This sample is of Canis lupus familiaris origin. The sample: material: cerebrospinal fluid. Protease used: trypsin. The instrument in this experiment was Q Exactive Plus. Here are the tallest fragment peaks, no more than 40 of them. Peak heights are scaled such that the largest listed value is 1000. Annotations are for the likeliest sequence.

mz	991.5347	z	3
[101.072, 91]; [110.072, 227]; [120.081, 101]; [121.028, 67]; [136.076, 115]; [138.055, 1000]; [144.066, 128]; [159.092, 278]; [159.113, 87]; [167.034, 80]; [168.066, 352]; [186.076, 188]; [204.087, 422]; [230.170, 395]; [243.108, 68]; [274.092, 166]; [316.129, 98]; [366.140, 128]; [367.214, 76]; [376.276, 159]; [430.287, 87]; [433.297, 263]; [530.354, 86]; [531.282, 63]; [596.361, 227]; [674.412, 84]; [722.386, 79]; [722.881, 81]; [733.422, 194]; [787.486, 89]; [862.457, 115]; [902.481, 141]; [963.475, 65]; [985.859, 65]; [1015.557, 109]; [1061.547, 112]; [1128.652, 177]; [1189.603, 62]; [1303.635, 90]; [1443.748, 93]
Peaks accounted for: 376.276 -> y1, 433.297 -> y2, 596.361 -> y3, 733.422 -> y4, 367.214 -> y4^2+, 862.457 -> y5, 1061.547 -> y7, 531.282 -> y7^2+, 1189.603 -> y8, 1303.635 -> y9, 902.481 -> b7, 1015.557 -> b8, 1128.652 -> b9, 1443.748 -> b11, 722.386 -> b11^2+, 159.113 -> a2, 985.859 -> precursor-17^3+, 243.108 -> internal-NQ, 316.129 -> internal-WE, 101.072 -> imm(Q), 110.072 -> imm(H), 136.076 -> imm(Y), 159.092 -> imm(W), 230.170 -> tag ion
Candidate sequences:
1. SVGGK(+229.16)EDLIWELLNQAQEHYGK(+229.16) | high
Modified residues: a TMT 6/10/11-plex tag on K5 and a TMT 6/10/11-plex tag on K22
Precursor error: +0.5 ppm
Intensity explained: 52%
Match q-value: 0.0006
Order taken from the database: S1-D7, W10-E11, A16-Q17